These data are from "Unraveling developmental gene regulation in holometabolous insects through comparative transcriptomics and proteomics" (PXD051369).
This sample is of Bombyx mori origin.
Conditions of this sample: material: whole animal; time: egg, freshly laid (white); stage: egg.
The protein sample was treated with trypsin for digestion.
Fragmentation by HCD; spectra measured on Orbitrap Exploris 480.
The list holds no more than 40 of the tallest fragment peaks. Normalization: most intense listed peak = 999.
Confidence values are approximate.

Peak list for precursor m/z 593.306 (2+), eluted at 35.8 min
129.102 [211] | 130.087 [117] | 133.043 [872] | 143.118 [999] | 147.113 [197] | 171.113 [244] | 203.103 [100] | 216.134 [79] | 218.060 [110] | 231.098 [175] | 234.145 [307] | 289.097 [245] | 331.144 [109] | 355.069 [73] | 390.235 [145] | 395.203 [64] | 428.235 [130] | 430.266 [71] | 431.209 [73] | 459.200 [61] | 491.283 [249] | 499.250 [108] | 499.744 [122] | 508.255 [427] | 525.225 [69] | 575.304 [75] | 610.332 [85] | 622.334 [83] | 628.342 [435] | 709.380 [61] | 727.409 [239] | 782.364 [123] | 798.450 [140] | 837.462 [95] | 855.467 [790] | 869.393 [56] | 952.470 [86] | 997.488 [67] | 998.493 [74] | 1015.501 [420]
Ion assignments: y1 (147.113), y2 (234.145), y4 (390.235), y5 (491.283), y6 (628.342), y7 (727.409), y8 (798.450), y9 (855.467), y9++ (428.235), y10 (1015.501), y10++ (508.255), b2 (171.113), b3 (331.144), b5 (459.200), b10 (952.470), y1-H2O (129.102), y1-NH3 (130.087), y2-H2O (216.134), y6-H2O (610.332), y9-H2O (837.462), y10-H2O (997.488), y10-H2O++ (499.250), y10-NH3++ (499.744), a2 (143.118), a5 (431.209), C(cam)G internal (218.060), C(cam)GA internal (289.097), VHTG internal (395.203), C(cam) immonium (133.043), y10-H2O isotope (998.493)
Peptide: GLC(cam)GAVHTGVSK, near certain, 99%
Elemental formula: C49H84N16O16S
Calculated monoisotopic mass: 1184.5972 Da
Matched intensity: 89%
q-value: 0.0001
Protein match: ATP synthase subunit gamma (732965, Q1HPX4)
Residues: 101-112
Organism: Bombyx mori
Neutral mass: 1184.597 Da
Order not shown by the fragments: G1-L2, G9-V10